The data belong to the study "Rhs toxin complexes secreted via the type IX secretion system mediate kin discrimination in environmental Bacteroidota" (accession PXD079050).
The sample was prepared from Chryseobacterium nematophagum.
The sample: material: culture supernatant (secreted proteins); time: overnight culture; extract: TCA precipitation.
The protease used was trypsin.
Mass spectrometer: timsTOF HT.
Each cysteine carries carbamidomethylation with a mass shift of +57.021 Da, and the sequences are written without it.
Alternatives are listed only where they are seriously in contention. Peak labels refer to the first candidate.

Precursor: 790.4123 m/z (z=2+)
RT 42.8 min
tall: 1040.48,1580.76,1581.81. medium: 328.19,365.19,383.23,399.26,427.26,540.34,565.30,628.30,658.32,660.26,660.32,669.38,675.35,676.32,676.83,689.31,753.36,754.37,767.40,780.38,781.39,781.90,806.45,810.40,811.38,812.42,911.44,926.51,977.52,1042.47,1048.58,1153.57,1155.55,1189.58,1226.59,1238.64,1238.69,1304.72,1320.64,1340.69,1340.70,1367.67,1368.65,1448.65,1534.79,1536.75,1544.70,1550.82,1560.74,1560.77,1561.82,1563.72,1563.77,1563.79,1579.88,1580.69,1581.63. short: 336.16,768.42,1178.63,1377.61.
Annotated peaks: [(753.36, "y6"), (810.40, "y7 +G"), (911.44, "y8 +T"), (1040.48, "y9 +E"), (1153.57, "y10 +I"), (1367.67, "y12 +DV"), (328.19, "b3 +IVD"), (427.26, "b4 +V"), (540.34, "b5 +I"), (669.38, "b6 +E"), (399.26, "a4"), (781.90, "precursor-NH3++")]
Match: IVDVIETGYTLNDK
Estimated probability: 99%
Mods: none
Molecular formula: C70H114N16O25
Bonds covered: 7 of 13
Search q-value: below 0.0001
Source protein: Protein GrpE (grpE, A0A3M7L9C8)
Order not fixed by the main ion series: I1-V2, Y9-K14